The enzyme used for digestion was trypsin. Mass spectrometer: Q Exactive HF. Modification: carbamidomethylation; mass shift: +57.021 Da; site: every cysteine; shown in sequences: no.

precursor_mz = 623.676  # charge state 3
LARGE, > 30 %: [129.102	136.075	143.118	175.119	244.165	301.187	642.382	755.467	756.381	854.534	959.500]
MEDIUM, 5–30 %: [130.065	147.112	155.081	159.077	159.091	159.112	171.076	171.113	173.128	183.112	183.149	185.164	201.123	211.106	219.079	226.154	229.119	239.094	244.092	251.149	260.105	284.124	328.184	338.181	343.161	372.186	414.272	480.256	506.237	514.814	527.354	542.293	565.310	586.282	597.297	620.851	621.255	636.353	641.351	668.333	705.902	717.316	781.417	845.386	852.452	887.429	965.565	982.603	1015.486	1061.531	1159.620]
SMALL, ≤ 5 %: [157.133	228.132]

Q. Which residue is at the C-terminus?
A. It is lysine (K).

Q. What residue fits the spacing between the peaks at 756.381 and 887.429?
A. The spacing comes out at 131.048. That corresponds to methionine (M), residue mass 131.040.

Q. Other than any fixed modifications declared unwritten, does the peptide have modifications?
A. Modifications to report: none.

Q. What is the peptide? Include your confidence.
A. AVKNEVDMQVLDLLGPK, probability 0.99

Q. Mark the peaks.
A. y1-H2O+ = 129.102; a2+ = 143.118; y1+ = 147.112; int(GP) = 155.081; b2+ = 171.113; int(EV-CO) = 201.123; int(EV-H2O) = 211.106; y2-H2O+ = 226.154; int(QV) = 228.132; int(EV) = 229.119; int(NE) = 244.092; y2+ = 244.165; int(MQ) = 260.105; y3+ = 301.187; int(VLD) = 328.184; int(NEV) = 343.161; int(KNE) = 372.186; y4+ = 414.272; y5+ = 527.354; b5+ = 542.293; y6+ = 642.382; y7+ = 755.467; b7+ = 756.381; y8+ = 854.534; b8+ = 887.429; y9-NH3+ = 965.565; b9+ = 1015.486